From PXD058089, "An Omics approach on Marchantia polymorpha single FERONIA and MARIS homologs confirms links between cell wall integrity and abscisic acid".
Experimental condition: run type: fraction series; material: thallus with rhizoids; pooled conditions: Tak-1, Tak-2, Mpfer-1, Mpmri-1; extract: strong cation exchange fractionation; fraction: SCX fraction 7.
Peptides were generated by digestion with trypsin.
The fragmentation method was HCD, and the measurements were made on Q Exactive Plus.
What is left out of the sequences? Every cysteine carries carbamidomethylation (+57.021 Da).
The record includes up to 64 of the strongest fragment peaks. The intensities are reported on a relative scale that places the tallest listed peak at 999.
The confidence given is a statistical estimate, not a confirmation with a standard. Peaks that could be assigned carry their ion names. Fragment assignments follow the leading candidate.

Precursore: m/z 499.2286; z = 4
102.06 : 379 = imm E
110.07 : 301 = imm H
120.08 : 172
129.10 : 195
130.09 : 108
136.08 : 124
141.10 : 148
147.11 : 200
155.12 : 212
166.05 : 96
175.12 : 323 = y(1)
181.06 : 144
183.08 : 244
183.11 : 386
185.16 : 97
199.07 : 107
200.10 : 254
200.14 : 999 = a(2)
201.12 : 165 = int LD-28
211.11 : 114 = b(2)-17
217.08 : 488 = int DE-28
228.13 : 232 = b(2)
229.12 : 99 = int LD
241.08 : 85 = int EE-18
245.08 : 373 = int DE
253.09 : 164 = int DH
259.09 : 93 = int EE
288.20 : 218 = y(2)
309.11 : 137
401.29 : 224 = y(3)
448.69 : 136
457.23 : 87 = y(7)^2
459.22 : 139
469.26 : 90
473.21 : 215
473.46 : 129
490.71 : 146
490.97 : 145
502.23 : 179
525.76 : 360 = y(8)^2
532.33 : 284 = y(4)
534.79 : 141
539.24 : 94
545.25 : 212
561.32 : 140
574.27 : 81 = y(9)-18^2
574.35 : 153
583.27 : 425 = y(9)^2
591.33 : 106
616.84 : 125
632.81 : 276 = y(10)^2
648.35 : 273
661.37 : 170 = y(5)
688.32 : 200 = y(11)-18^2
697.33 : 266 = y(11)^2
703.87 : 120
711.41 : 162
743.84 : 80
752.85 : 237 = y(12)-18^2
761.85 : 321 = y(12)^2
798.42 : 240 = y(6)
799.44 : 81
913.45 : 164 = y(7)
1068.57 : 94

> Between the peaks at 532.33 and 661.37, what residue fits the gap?
The residue mass of glutamate (E) is 129.04, which matches the gap of 129.04.

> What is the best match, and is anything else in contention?
NLDEEEVDHDHEMILR (very high, 99%)